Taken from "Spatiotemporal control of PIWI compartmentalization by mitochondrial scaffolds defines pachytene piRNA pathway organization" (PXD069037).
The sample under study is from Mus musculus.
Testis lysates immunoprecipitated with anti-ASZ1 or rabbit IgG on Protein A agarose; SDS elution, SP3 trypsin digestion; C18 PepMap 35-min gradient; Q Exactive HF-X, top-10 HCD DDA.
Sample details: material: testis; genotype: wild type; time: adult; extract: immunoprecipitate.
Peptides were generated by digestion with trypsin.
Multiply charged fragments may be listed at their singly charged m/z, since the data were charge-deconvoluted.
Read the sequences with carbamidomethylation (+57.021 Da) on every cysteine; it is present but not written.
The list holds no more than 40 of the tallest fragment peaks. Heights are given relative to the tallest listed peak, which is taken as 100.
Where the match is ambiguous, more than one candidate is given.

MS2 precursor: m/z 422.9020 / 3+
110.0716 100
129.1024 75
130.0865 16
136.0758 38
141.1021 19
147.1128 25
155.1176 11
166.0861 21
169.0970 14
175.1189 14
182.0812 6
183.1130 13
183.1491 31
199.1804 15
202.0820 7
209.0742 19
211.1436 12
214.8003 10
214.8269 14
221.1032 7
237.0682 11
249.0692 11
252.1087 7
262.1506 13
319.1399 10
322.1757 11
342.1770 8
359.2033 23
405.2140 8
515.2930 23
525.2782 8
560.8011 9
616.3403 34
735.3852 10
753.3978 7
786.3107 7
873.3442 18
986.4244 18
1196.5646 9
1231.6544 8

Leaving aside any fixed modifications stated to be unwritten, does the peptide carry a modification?
No reportable modification.

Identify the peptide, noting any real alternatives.
KASNLHTGVPSR
Probability: 99%
Alternative assignments: -

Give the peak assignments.
175.1189 = y1, 262.1506 = y2, 359.2033 = y3, 515.2930 = y5, 616.3403 = y6, 753.3978 = y7, 405.2140 = b8(2+), 342.1770 = y3-NH3, 525.2782 = y10-H2O(2+), 560.8011 = y11-H2O(2+), 183.1130 = b2-NH3, 110.0716 = H immonium

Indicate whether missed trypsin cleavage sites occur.
The chain stayed uncut after K1, which makes 1.

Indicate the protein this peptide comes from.
Immunoglobulin kappa chain variable 15-103 (Igkv15-103, A0A140T8P3), residues 70 to 81.

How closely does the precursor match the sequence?
+0.1 ppm, based on a calculated m/z of 422.9020.